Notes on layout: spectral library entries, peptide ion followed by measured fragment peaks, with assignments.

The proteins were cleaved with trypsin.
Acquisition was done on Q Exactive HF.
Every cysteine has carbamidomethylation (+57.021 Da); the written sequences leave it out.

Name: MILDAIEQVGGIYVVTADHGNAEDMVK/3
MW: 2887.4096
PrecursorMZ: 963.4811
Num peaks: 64
199.180 15
211.144 35
217.137 100 a2+
229.119 17 int(LD)
245.132 67 b2+
249.160 38
258.108 16 int(EQ)
298.176 33
300.155 65 int(LDA)
413.238 20 int(ILDA)
431.195 39
463.200 14
473.240 27 b4+
490.265 15
492.250 14 y4+
516.282 16 a5+
544.278 50 b5+
569.302 17
795.419 17
824.885 20 y15++
825.397 16
849.907 28
863.389 18 y8+
871.126 14
909.936 15 y17++
938.447 81 y18++
987.985 38 y19++
994.460 17
995.474 28
1000.453 45 y9+
1043.512 33 y20-NH3++
1043.998 20
1052.022 37 y20++
1107.521 27 y21-H2O++
1108.545 19
1115.471 31 y10+
1116.531 52 y21++
1117.017 29
1123.520 19
1156.595 20
1157.103 74
1164.593 18
1173.100 50
1173.586 52
1174.070 26
1186.510 24 y11+
1200.104 20
1200.612 57
1201.128 26
1202.576 16
1208.596 14 y23++
1235.588 14
1236.595 16
1257.147 18
1266.591 14
1267.108 15
1287.566 67 y12+
1305.683 46
1386.636 64 y13+
1485.695 32 y14+
1539.761 17
1638.833 15
1648.766 47 y15+
1875.891 32 y18+
Est. probability: 99%

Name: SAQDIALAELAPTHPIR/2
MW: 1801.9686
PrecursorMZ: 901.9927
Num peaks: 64
129.102 6
136.076 11
159.076 11 b2+
175.119 17 y1+
187.144 18
215.139 12
229.118 3 int(DI)
244.092 28 int(QD)
287.135 9 b3+
300.156 9 int(DIA)
315.130 8 int(AQD)
357.178 7 int(QDI)
358.172 3
359.203 22
369.180 3
384.151 8 b4-H2O+
385.205 3 int(ALAE)
385.255 30 y3+
402.161 64 b4+
411.189 7
428.215 6 int(AQDI)
440.214 6
452.219 3
470.230 6
473.200 3
480.208 3
487.252 16 a5+
497.231 11 b5-H2O+
515.245 20 b5+
522.317 7 y4+
550.264 3
558.291 3 a6+
568.273 17 b6-H2O+
586.281 30 b6+
657.321 6
681.359 7 b7-H2O+
699.366 11 b7+
720.414 93 y6+
752.402 6
770.408 8 b8+
786.361 5
791.451 57 y7+
881.439 3 b9-H2O+
892.434 3
892.944 8
893.473 5 prec-NH3++
899.446 11 b9+
904.536 46 y8+
948.977 3
949.477 7
984.493 11
1012.540 3
1033.578 66 y9+
1091.556 3
1104.614 100 y10+
1120.070 7
1163.090 6
1163.578 13
1217.702 63 y11+
1245.109 14
1288.737 84 y12+
1290.059 3
1401.818 9 y13+
1516.846 14 y14+
Est. probability: 99%

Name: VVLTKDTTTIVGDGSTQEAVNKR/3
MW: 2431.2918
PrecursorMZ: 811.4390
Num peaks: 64
171.149 61 a2+
175.119 25 y1+
199.144 69 b2+
215.139 7 int(LT)
230.149 17 int(TK)
312.227 16 b3+
401.166 6
413.274 7 b4+
417.254 18 y3+
471.265 6 b9-H2O++
473.256 6 y8++
516.776 6 y9++
528.310 20 b10-NH3++
545.286 38 y10++
585.336 31
587.362 33 y5+
599.350 25
602.795 14 y11++
616.343 6
631.310 35 y12++
647.306 7
656.395 7 b6+
674.018 7
680.844 28 y13++
681.838 6
707.694 13 y20+++
716.408 36 y6+
741.057 13
745.395 34 y21+++
761.381 19
778.413 6 y22+++
787.914 12 y15++
799.764 12
805.433 18 prec-H2O+++
844.464 28 y7+
858.493 6 b8+
874.482 6
888.952 12 y17++
919.418 6
941.523 16 b9-H2O+
945.513 28 y8+
946.483 54 y18++
946.973 24
959.546 37 b9+
960.529 12
973.548 13
1010.514 28 y19++
1031.553 6
1032.541 19 y9+
1033.527 13
1052.530 7 y20-NH3++
1054.604 17 b10-H2O+
1061.038 33 y20++
1072.624 36 b10+
1089.558 44 y10+
1108.566 6 y21-H2O++
1117.578 39 y21++
1143.567 13
1145.574 6
1204.580 20 y11+
1243.596 7 y12-H2O+
1244.585 7 y12-NH3+
1261.615 100 y12+
1360.681 41 y13+
Est. probability: 99%

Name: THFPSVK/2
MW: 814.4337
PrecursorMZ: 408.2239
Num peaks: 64
70.066 17 imm. P
72.081 41 imm. V
74.061 4 a1+
84.045 4
84.081 37 imm. K-NH3
86.097 80
101.072 3
102.055 3
110.072 17 imm. H
129.102 85 y1-H2O+
130.086 63 y1-NH3+
136.076 15
147.113 79 y1+
166.061 16
167.094 25
171.113 7
175.119 12
193.108 4
195.088 46
197.128 8
204.076 7
209.091 3
211.120 14 a2+
215.003 4
215.138 7
221.103 9 b2-H2O+
222.088 25
226.119 7
239.114 100 b2+
245.128 4 int(FP)
246.181 16 y2+
257.139 3 int(HF-CO)
258.145 3
262.636 3
266.150 4 int(PSV-H2O)
278.663 7
284.160 4 int(PSV)
285.132 15 int(HF)
314.149 7 int(FPS-H2O)
321.173 3
332.160 8 int(FPS)
333.213 11 y3+
357.700 60 y6++
368.171 4 b3-H2O+
377.697 4
386.181 42 b3+
398.748 4
399.230 3
403.231 8
412.253 3 y4-H2O+
413.219 9
430.266 40 y4+
431.221 3
446.274 3
513.352 3
514.352 4
515.354 7
552.263 3
559.321 11 y5-H2O+
570.266 9 b5+
571.286 3
571.382 8
574.323 4
577.335 60 y5+
Est. probability: 99%

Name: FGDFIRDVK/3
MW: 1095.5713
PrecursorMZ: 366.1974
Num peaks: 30
84.081 4 imm. K-NH3
86.097 17 imm. L/I
120.081 100 imm. F
129.102 3 y1-H2O+
130.086 5 y1-NH3+
147.112 5 y1+
173.128 2
175.086 4
177.102 77 a2+
190.086 2
205.097 9 b2+
215.203 2
217.097 3
233.164 7
235.107 56 int(DF-CO)
263.103 12 int(DF)
315.700 8 y5++
385.220 2 int(IRD)
389.234 14 y6++
402.281 10
437.743 3 y7-H2O++
446.747 14 y7++
499.300 3 y4-H2O+
500.285 2 y4-NH3+
502.301 4
517.309 28 y4+
612.379 4 y5-H2O+
613.374 3
630.393 35 y5+
647.314 4
Est. probability: 95%

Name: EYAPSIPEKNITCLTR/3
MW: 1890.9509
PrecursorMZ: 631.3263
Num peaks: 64
136.076 10 imm. Y
157.097 8 int(PS-CO)
167.081 23 int(PS-H2O)
169.097 4 int(AP)
171.076 7
173.128 3
175.118 11 y1+
185.092 23 int(PS)
189.086 6
199.107 5 int(PE-CO)
207.114 4
217.081 11
227.102 10 int(PE)
238.117 4 int(APS-H2O)
247.108 18
256.129 8 int(APS)
265.118 46 a2+
270.181 4
275.103 11 b2-H2O+
280.166 16 int(PSI-H2O)
286.102 6
293.113 14 b2+
298.175 10 int(PSI)
304.113 2
318.143 4
341.219 4
346.137 5 b3-H2O+
351.202 2
355.194 9 int(PEK)
389.248 5 y3+
405.177 2
469.240 7 int(PEKN)
503.280 11 y8++
504.936 4
510.276 15 y13+++
512.214 9
549.287 15 y4+
549.800 6
567.800 5 y9++
606.812 7
607.315 8 y10-H2O++
607.816 11 y10-NH3++
616.326 100 y10++
627.335 4
650.328 31 y5+
652.349 2
664.330 15
672.867 13 y11++
716.384 11 y12++
720.870 20
756.403 2 y13-NH3++
763.413 12 y6+
764.910 44 y13++
773.409 5
794.400 7
794.912 7
800.429 19 y14++
837.922 21
877.453 22 y7+
895.929 4
1005.552 13 y8+
1134.584 5 y9+
1231.645 50 y10+
1233.631 8
Est. probability: 99%